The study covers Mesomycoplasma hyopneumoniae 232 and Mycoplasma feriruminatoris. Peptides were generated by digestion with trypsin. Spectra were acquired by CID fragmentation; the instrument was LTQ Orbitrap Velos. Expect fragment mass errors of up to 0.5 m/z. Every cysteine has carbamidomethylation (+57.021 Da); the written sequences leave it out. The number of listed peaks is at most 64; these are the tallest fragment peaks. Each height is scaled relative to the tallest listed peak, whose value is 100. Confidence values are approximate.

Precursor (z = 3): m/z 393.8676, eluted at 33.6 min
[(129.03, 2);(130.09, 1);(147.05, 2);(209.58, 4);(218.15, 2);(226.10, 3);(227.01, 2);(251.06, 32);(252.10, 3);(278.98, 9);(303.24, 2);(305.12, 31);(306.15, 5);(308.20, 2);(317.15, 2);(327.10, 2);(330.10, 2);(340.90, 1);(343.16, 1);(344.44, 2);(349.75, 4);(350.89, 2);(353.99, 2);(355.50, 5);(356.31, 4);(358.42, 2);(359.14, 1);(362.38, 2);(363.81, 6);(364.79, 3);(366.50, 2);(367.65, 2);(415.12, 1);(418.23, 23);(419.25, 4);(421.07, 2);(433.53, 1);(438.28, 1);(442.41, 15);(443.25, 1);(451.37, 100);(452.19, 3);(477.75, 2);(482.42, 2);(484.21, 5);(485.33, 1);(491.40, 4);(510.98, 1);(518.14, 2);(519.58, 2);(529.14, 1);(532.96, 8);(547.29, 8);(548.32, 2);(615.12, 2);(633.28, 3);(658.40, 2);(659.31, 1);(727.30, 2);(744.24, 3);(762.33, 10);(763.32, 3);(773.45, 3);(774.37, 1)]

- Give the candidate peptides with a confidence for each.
  1. DYKPEEISAK (confidence 99%)

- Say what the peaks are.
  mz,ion
147.05,y1
209.58,y4++
218.15,y2
251.06,a2
278.98,b2
305.12,y3
418.23,y4
419.25,y4 isotope
442.41,y8-H2O++
451.37,y8++
532.96,y9++
547.29,y5
548.32,y5 isotope
633.28,b5
762.33,b6
763.32,b6 isotope
773.45,y7
774.37,y7 isotope

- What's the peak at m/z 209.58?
  The ion y4++ accounts for m/z 209.58: the last 4 residues (ISAK), charge 2+.

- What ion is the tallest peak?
  m/z 451.37 represents y8++, namely the last 8 residues (KPEEISAK), charge 2+.

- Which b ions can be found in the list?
  b2, b5 and b6.

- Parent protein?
  Chaperone protein DnaK (dnaK, Q49539, Mesomycoplasma hyopneumoniae), residues 85 to 94.